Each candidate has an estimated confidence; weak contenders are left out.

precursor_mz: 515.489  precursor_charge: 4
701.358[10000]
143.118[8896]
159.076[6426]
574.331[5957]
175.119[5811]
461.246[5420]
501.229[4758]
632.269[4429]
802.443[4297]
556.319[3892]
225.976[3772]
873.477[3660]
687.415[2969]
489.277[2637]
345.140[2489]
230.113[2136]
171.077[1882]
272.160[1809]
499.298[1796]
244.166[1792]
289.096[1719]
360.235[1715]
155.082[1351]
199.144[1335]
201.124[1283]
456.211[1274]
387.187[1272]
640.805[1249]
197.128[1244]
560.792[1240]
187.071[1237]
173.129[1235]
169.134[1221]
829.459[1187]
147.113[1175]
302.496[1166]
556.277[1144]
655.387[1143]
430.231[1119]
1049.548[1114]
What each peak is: y1+ +R 175.119; y3+ +GK 360.235; y4+ +E 489.277; y6+ +PD 701.358; y7+ +K 829.459; y10++ +AGY 560.792; y11++ +C[Carbamidomethyl] 640.805; b2+ +[Carbamidomethyl]-IT 272.160; b3+ +D 387.187; b4+ +N 501.229; b5+ +M 632.269; a1+ 143.118; a2+ 244.166; int(EG-CO) 159.076; int(EG) 187.071; int(C[Carbamidomethyl]AG) 289.096
Best match: [Carbamidomethyl]-ITDNMFC[Carbamidomethyl]AGYKPDEGKR (75%)
Neutral mass: 2057.927 Da

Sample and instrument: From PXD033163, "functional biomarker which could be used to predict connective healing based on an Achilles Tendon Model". The biological source of the sample is Homo sapiens. Sample conditions: material: Achilles tendon biopsy; clinical group: acute Achilles tendon rupture; method: C18 nanoLC, Q Exactive HF, data-dependent HCD. The sample was digested using trypsin. Fragmentation technique: HCD.